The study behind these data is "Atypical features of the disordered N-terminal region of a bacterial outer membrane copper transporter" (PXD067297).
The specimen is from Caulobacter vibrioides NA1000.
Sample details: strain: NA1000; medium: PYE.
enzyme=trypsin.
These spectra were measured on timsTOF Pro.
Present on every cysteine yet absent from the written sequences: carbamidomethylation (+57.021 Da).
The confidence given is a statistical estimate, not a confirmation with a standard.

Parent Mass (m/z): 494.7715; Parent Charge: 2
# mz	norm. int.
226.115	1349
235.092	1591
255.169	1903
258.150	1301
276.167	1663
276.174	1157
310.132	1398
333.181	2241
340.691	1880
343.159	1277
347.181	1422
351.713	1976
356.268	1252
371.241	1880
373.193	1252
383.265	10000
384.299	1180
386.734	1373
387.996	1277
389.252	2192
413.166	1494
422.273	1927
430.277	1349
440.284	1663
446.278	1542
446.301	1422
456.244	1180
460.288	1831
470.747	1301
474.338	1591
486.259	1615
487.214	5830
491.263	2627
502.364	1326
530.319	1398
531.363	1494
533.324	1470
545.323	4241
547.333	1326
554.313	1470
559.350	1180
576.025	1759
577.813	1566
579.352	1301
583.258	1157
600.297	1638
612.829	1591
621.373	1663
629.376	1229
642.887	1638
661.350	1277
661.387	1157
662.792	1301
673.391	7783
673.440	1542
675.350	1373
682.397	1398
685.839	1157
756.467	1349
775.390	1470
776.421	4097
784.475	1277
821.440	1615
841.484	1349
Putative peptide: FKLLGPQGE
Probability correct: 0.98
Chemical formula: C46H73N11O13; Intensity explained: 18%; Bond coverage: 6 of 8; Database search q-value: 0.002; Protein's organism: Caulobacter vibrioides; Precursor neutral mass: 987.528 Da
Annotation: 487.214 y5+ | 389.252 b3+ | 371.241 b3-H2O+ | 600.297 y6+ | 486.259 precursor-NH3++ | 413.166 y4-NH3+ | 531.363 a5+ | 841.484 b8+ | 784.475 b7+ | 559.350 b5+ | 276.174 b2+